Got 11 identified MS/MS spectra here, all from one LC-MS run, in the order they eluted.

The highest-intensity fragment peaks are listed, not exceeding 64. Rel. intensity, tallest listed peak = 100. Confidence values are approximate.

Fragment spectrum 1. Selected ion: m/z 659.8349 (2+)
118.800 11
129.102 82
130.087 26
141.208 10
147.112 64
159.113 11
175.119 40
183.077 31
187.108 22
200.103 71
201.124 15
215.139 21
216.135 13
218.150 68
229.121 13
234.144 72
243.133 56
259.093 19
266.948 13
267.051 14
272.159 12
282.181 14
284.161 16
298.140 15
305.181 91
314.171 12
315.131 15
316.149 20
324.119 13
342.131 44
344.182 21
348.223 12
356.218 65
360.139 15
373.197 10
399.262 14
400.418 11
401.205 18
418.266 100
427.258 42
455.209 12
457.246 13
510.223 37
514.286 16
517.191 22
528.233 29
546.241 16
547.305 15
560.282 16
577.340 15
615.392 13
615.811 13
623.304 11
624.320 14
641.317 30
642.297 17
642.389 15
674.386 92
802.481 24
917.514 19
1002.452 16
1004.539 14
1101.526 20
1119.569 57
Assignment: AQDSDKPPYVAK
Assignment confidence: very high, 99%
Explained peaks: y1-H2O = 129.102 | y1-NH3 = 130.087 | y1 = 147.112 | b2-NH3 = 183.077 | b2 = 200.103 | y2-NH3 = 201.124 | y2 = 218.150 | b3 = 315.131 | PPYV internal = 457.246 | b5 = 517.191 | y10(2+) = 560.282 | y5 = 577.340 | y11-NH3(2+) = 615.811 | y11(2+) = 624.320 | y6 = 674.386 | y7 = 802.481 | y8 = 917.514 | b9 = 1002.452 | y9 = 1004.539 | b10 = 1101.526 | y10 = 1119.569

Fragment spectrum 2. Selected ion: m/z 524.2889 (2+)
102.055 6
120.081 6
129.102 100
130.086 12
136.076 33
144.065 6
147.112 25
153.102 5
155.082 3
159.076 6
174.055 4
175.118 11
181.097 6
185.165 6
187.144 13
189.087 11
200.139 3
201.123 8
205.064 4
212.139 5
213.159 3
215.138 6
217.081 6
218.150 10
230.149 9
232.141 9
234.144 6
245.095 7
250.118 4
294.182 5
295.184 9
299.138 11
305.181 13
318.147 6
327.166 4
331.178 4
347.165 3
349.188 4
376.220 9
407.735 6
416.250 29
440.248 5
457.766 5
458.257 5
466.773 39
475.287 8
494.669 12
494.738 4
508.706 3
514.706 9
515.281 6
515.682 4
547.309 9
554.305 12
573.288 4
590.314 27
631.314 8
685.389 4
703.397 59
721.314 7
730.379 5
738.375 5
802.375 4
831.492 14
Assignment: DTKLDVASAK
Assignment confidence: very high, 99%
Explained peaks: y1-H2O = 129.102 | y1-NH3 = 130.086 | y1 = 147.112 | AS internal = 159.076 | a2 = 189.087 | y2-H2O = 200.139 | y2-NH3 = 201.123 | TK-H2O internal = 212.139 | b2 = 217.081 | y2 = 218.150 | TK internal = 230.149 | y3 = 305.181 | b3-H2O = 327.166 | y4 = 376.220 | y8-NH3(2+) = 407.735 | y8(2+) = 416.250 | b4-H2O = 440.248 | y9-H2O(2+) = 457.766 | b4 = 458.257 | y9(2+) = 466.773 | y5 = 475.287 | prec-H2O(2+) = 515.281 | b5 = 573.288 | y6 = 590.314 | y7-H2O = 685.389 | y7 = 703.397 | y8 = 831.492

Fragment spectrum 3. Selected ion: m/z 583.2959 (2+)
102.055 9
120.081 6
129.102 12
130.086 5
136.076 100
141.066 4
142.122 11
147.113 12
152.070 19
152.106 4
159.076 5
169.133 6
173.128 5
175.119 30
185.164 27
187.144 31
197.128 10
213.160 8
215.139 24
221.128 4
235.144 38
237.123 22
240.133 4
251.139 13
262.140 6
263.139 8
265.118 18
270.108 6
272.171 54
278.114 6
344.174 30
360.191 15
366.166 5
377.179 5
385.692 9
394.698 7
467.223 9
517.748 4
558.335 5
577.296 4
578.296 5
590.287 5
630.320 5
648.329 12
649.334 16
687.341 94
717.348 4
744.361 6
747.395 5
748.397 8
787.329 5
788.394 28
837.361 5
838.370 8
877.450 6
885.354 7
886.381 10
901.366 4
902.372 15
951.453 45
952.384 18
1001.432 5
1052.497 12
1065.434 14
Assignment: LTYTPTQADR
Assignment confidence: very high, 99%
Explained peaks: imm(Y) = 136.076 | y1 = 175.119 | a2 = 187.144 | b2-H2O = 197.128 | b2 = 215.139 | TY-CO internal = 237.123 | TY internal = 265.118 | y6(2+) = 344.174 | b3-H2O = 360.191 | TYT internal = 366.166 | y7-H2O(2+) = 385.692 | y7(2+) = 394.698 | y8-H2O(2+) = 467.223 | y9-H2O(2+) = 517.748 | y5 = 590.287 | y6 = 687.341 | y7 = 788.394 | y8 = 951.453 | y9 = 1052.497
Further peaks fit a co-eluting peptide: VYNYNTM(ox)DK/2 at m/z 582.26, with y1 = 147.113 | y2 = 262.140 | b2 = 263.139 | b3 = 377.179 | y6 = 787.329 | y7 = 901.366 | b7 = 902.372

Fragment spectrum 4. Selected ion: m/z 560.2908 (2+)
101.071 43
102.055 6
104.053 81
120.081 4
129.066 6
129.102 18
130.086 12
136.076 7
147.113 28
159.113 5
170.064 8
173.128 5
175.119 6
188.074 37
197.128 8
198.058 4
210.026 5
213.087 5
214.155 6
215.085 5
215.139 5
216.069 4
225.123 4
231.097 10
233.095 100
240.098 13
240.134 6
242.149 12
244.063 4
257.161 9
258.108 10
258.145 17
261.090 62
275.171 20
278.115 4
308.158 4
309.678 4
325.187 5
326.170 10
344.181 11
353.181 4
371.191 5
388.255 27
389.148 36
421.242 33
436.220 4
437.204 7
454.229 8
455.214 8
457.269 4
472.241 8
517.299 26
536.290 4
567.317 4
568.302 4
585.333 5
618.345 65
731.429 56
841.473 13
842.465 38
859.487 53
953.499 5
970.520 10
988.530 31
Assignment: MEQLTELQK
Assignment confidence: very high, 99%
Explained peaks: imm(Q) = 101.071 | imm(E) = 102.055 | imm(M) = 104.053 | y1-H2O = 129.102 | y1-NH3 = 130.086 | y1 = 147.113 | LT-H2O internal = 197.128 | TE-H2O internal = 213.087 | QL-CO internal = 214.155 | LT internal = 215.139 | TE internal = 231.097 | a2 = 233.095 | EQ-H2O internal = 240.098 | QL internal = 242.149 | y2-H2O = 257.161 | EQ internal = 258.108 | y2-NH3 = 258.145 | b2 = 261.090 | y2 = 275.171 | y5(2+) = 309.678 | LTE-H2O internal = 326.170 | LTE internal = 344.181 | EQL-H2O internal = 353.181 | EQL internal = 371.191 | y3 = 388.255 | b3 = 389.148 | y7-H2O(2+) = 421.242 | EQLT internal = 472.241 | y4 = 517.299 | y5 = 618.345 | y6 = 731.429 | y7-H2O = 841.473 | y7-NH3 = 842.465 | y7 = 859.487 | y8-H2O = 970.520 | y8 = 988.530

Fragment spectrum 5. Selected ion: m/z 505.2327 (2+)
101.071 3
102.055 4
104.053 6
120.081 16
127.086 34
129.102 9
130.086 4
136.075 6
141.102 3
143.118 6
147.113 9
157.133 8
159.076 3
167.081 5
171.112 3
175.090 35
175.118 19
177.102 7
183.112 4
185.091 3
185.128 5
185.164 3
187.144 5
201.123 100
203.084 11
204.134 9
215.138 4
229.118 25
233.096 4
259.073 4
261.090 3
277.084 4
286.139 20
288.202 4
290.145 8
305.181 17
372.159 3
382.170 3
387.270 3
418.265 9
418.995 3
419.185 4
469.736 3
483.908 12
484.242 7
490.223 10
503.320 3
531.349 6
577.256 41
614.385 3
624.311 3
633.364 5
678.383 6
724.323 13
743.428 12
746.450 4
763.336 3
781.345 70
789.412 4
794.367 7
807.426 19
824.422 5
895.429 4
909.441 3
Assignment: DLGFSAEDR
Assignment confidence: very high, 99%
Explained peaks: imm(E) = 102.055 | imm(F) = 120.081 | LG-CO internal = 143.118 | SA internal = 159.076 | LG internal = 171.112 | y1 = 175.118 | a2 = 201.123 | b2 = 229.118 | b3 = 286.139 | y2 = 290.145 | y7-H2O(2+) = 382.170 | y3 = 419.185 | y4 = 490.223 | y5 = 577.256 | y6 = 724.323 | y7-H2O = 763.336 | y7 = 781.345

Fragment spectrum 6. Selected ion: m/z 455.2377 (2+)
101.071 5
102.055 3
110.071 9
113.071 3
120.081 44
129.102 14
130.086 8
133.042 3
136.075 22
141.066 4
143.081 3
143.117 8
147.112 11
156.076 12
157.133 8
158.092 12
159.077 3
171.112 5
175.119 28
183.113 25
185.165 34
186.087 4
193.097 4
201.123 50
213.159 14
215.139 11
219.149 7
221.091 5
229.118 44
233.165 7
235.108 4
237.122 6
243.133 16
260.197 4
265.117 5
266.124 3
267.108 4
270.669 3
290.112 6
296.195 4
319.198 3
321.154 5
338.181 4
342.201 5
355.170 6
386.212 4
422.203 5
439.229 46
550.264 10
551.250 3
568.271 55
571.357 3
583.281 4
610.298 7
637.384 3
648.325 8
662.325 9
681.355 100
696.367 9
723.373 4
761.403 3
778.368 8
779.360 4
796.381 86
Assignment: LDLETYR
Assignment confidence: very high, 99%
Explained peaks: imm(E) = 102.055 | imm(Y) = 136.075 | y1-NH3 = 158.092 | y1 = 175.119 | a2 = 201.123 | LE-CO internal = 215.139 | b2 = 229.118 | TY-CO internal = 237.122 | LE internal = 243.133 | TY internal = 265.117 | y2-NH3 = 321.154 | y2 = 338.181 | b3 = 342.201 | y3-NH3 = 422.203 | y3 = 439.229 | y4-H2O = 550.264 | y4-NH3 = 551.250 | y4 = 568.271 | y5 = 681.355 | y6-H2O = 778.368 | y6-NH3 = 779.360 | y6 = 796.381

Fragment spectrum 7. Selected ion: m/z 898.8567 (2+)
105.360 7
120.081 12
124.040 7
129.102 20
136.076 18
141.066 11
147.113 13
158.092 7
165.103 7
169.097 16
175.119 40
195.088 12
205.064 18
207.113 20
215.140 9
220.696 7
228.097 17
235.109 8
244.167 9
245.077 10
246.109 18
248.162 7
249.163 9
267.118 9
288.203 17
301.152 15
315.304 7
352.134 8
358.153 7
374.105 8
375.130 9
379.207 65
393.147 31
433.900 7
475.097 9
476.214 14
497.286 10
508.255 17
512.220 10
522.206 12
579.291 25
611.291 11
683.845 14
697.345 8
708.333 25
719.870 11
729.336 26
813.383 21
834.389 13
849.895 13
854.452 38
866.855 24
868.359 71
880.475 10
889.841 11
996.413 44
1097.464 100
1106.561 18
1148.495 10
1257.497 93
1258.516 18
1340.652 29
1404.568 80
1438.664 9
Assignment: STGM(ox)FC(cam)TQC(cam)EAEGFR
Assignment confidence: very high, 99%
Explained peaks: imm(F) = 120.081 | y1-NH3 = 158.092 | y1 = 175.119 | GM(ox) internal = 205.064 | b3-H2O = 228.097 | b3 = 246.109 | GM(ox)F internal = 352.134 | b4-H2O = 375.130 | y3 = 379.207 | b4 = 393.147 | b5-CH4SO = 476.214 | y4 = 508.255 | b5-H2O = 522.206 | y5 = 579.291 | y6 = 708.333 | prec-CH4SO(2+) = 866.855 | y7 = 868.359 | prec-H2O(2+) = 889.841 | y8 = 996.413 | y9 = 1097.464 | y10 = 1257.497 | y11 = 1404.568

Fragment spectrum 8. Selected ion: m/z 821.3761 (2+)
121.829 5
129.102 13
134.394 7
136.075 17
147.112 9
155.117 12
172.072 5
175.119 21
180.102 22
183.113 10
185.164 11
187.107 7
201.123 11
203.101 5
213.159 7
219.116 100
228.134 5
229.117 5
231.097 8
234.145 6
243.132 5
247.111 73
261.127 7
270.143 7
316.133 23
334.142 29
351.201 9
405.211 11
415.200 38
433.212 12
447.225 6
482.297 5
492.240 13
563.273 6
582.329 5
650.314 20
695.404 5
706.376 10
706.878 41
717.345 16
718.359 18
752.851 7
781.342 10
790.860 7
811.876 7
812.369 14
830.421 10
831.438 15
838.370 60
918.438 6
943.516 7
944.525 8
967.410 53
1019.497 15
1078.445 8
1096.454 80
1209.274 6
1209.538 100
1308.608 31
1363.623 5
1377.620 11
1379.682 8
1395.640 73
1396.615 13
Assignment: M(ox)VSVLEEGMSASTER
Assignment confidence: very high, 99%
Explained peaks: y1 = 175.119 | b2-CH4SO = 183.113 | VL-CO internal = 185.164 | VS internal = 187.107 | TE-CO internal = 203.101 | VL internal = 213.159 | a2 = 219.116 | TE internal = 231.097 | LE internal = 243.132 | b2 = 247.111 | b3-CH4SO = 270.143 | b3-H2O = 316.133 | b3 = 334.142 | y3 = 405.211 | b4-H2O = 415.200 | b4 = 433.212 | b5-CH4SO = 482.297 | y4 = 492.240 | y5 = 563.273 | y6 = 650.314 | y7 = 781.342 | prec-H2O(2+) = 812.369 | y8 = 838.370 | y9 = 967.410 | y10-H2O = 1078.445 | y10 = 1096.454 | y11 = 1209.538 | y12 = 1308.608 | y13-H2O = 1377.620 | y13 = 1395.640

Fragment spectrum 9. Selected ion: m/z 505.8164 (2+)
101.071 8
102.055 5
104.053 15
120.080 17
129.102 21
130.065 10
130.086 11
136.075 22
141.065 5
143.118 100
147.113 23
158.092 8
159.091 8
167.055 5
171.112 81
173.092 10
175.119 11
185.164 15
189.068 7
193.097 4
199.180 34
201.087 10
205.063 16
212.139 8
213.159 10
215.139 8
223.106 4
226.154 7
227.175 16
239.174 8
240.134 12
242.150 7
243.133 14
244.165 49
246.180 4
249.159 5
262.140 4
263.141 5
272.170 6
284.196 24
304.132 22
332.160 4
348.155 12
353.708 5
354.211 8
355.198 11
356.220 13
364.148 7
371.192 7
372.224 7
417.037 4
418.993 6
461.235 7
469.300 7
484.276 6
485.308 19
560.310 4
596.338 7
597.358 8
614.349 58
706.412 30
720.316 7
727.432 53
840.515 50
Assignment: AVLLELQPK
Assignment confidence: very high, 99%
Explained peaks: imm(Q) = 101.071 | imm(E) = 102.055 | y1-H2O = 129.102 | y1-NH3 = 130.086 | a2 = 143.118 | y1 = 147.113 | b2 = 171.112 | VL-CO internal = 185.164 | LL-CO internal = 199.180 | VL internal = 213.159 | LE-CO internal = 215.139 | y2-H2O = 226.154 | LL internal = 227.175 | LQ internal = 242.150 | LE internal = 243.133 | y2 = 244.165 | b3 = 284.196 | y3-H2O = 354.211 | y3-NH3 = 355.198 | LLE internal = 356.220 | ELQ internal = 371.192 | y3 = 372.224 | LLEL internal = 469.300 | LELQ internal = 484.276 | y4 = 485.308 | y5-H2O = 596.338 | y5 = 614.349 | y6 = 727.432 | y7 = 840.515

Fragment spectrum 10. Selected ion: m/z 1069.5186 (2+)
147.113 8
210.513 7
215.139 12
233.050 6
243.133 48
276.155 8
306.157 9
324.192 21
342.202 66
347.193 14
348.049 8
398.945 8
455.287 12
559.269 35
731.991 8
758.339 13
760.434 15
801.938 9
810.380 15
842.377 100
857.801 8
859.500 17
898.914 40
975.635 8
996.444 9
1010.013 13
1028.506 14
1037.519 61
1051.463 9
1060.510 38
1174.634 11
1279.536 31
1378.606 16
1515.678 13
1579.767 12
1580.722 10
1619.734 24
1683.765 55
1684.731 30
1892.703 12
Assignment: EIVLPAHVEESVM(ox)EPDAEK
Assignment confidence: very high, 99%
Explained peaks: y1 = 147.113 | a2 = 215.139 | b2 = 243.133 | y2 = 276.155 | PAH internal = 306.157 | b3-H2O = 324.192 | b3 = 342.202 | y3 = 347.193 | b4 = 455.287 | y5 = 559.269 | y13(2+) = 758.339 | b7 = 760.434 | y15-CH4SO(2+) = 810.380 | y15(2+) = 842.377 | b8 = 859.500 | y16(2+) = 898.914 | prec-CH4SO(2+) = 1037.519 | prec-H2O(2+) = 1060.510 | y11 = 1279.536 | y12 = 1378.606 | y13 = 1515.678 | b14 = 1579.767 | y15 = 1683.765

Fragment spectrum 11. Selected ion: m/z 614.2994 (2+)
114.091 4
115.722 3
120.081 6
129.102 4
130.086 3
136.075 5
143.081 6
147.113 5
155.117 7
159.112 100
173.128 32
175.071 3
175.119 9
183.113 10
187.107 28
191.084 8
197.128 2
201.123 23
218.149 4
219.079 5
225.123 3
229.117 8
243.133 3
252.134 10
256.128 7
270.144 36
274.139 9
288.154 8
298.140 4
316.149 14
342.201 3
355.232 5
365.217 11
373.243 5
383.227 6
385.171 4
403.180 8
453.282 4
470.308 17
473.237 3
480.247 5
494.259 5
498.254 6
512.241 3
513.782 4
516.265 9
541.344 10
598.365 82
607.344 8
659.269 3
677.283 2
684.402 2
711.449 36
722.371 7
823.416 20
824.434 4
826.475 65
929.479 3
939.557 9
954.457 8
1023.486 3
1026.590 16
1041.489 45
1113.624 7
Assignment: SVSMTDLEFAK
Assignment confidence: very high, 99%
Explained peaks: imm(F) = 120.081 | y1-H2O = 129.102 | y1-NH3 = 130.086 | y1 = 147.113 | a2 = 159.112 | b2 = 187.107 | y2-NH3 = 201.123 | y2 = 218.149 | b3-H2O = 256.128 | b3 = 274.139 | y3 = 365.217 | y4 = 494.259 | y9-H2O(2+) = 512.241 | y5 = 607.344 | y6 = 722.371 | y7 = 823.416 | y8 = 954.457 | y9-H2O = 1023.486 | y9 = 1041.489
Further peaks fit a co-eluting peptide: LSSIDIGAPVVR/2 at m/z 613.86, with y1 = 175.119 | b3 = 288.154 | y4 = 470.308 | b5 = 516.265 | y5 = 541.344 | y6 = 598.365 | y7 = 711.449 | y8 = 826.475 | y9 = 939.557 | y10 = 1026.590 | y11 = 1113.624

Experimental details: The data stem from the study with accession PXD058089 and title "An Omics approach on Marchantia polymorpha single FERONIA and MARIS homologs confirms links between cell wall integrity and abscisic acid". Sampled organism(s): Marchantia polymorpha. The study compares Marchantia polymorpha knock-down mutants of the FERONIA homolog (Mpfer-1) and the MARIS homolog (Mpmri-1) with wild-type Tak-1 and Tak-2 by transcriptomics and proteomics. It asks how these cell wall integrity components regulate defense and abscisic acid responses. The sample: run type: fraction series; material: thallus with rhizoids; pooled conditions: Tak-1, Tak-2, Mpfer-1, Mpmri-1; extract: strong cation exchange fractionation; fraction: SCX fraction 5. Proteins were subjected to digestion with trypsin. Fragmentation by HCD; spectra measured on Q Exactive Plus.